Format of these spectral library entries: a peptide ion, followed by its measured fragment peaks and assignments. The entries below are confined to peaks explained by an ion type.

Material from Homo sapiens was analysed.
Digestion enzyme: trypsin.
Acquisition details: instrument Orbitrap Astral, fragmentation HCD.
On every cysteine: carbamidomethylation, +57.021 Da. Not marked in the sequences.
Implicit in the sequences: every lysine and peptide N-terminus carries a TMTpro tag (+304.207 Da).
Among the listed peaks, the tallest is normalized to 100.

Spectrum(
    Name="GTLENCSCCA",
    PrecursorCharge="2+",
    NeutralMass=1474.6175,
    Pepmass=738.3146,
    m_z=[220.074, 232.074, 244.093, 248.069, 250.085, 305.215, 410.118, 435.291, 463.286, 548.372, 558.361, 576.369, 677.413, 705.407, 819.453, 951.489, 979.483],
    i=[9, 9, 8, 14, 48, 10, 10, 13, 24, 16, 12, 74, 9, 100, 57, 15, 12],
    ann=["int CS-CO", "y2-H2O", "int EN", "int CS", "y2", "whole tag", "y3", "a2", "b2", "a3", "b3-H2O", "b3", "a4", "b4", "b5", "a6", "b6"]
)
Conf.: very high

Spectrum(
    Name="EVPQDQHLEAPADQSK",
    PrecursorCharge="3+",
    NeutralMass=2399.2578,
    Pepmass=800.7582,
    m_z=[110.071, 341.143, 434.256, 451.231, 451.321, 469.202, 533.326, 538.349, 569.794, 626.334, 666.407, 690.855, 726.373, 758.431, 781.431, 852.484, 873.465, 949.534, 1001.514, 1149.612],
    i=[100, 10, 41, 10, 19, 8, 59, 20, 36, 30, 22, 34, 17, 10, 21, 10, 28, 63, 41, 17],
    ann=["immonium H", "int PQD", "b1", "int HLEA", "y1", "int PQDQ", "b2", "y2", "b7²⁺", "b8²⁺", "y3", "b9²⁺", "b10²⁺", "b4", "y4", "y5", "b5", "y6", "b6", "y8"]
)
Conf.: very high

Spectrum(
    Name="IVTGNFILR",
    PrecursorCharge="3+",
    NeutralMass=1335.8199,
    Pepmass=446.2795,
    m_z=[120.081, 175.118, 288.202, 418.296, 517.366, 548.352, 719.417],
    i=[73, 64, 46, 100, 84, 31, 78],
    ann=["immonium F", "y1", "y2", "b1", "b2", "y4", "y6"]
)
Conf.: very high

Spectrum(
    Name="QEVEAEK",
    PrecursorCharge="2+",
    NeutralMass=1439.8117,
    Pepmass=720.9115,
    m_z=[305.215, 405.277, 433.272, 451.318, 562.320, 580.369, 633.399, 651.400, 661.388, 711.913, 762.435, 790.430, 861.459, 990.519, 1008.548],
    i=[32, 34, 37, 100, 29, 34, 33, 98, 30, 37, 18, 98, 30, 71, 51],
    ann=["whole tag", "a1", "b1", "y1", "b2", "y2", "a3", "y3", "b3", "precursor-H2O²⁺", "y4-H2O", "b4", "b5", "b6", "y6"]
)
Conf.: very high